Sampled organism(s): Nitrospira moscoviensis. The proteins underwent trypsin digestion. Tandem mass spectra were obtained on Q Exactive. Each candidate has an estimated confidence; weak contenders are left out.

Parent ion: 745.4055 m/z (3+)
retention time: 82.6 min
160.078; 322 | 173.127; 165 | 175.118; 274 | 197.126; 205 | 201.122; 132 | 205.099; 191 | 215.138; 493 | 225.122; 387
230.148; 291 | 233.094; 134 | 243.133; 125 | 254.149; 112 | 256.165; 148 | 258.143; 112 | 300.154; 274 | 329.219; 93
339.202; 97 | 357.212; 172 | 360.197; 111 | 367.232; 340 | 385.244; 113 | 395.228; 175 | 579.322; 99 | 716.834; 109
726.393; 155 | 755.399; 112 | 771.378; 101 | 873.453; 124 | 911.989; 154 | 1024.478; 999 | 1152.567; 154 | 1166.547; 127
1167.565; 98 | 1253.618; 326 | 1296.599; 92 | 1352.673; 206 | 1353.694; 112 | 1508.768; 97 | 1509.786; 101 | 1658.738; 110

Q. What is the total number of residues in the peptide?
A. 20 residues in total.

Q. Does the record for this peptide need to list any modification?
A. No, none to report.

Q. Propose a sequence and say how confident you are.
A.
  ELGILTVGVVTKPFQYEGQR, very strong, 99%

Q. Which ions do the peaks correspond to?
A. 175.118 -> y1; 360.197 -> y3; 1024.478 -> y8; 1152.567 -> y9; 1253.618 -> y10; 1352.673 -> y11; 726.393 -> y12(2+); 1508.768 -> y13; 243.133 -> b2; 300.154 -> b3; 225.122 -> b2-H2O; 395.228 -> b4-H2O; 215.138 -> a2; 173.127 -> internal TV-CO; 201.122 -> internal TV; 230.148 -> internal TK; 256.165 -> internal VGV; 258.143 -> internal TVG; 329.219 -> internal VTK; 357.212 -> internal TVGV; 385.244 -> internal GILT

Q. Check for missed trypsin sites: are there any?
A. None present.

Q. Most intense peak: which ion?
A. The ion at m/z 1024.478 is y8, corresponding to the last 8 residues (PFQYEGQR), charge 1+.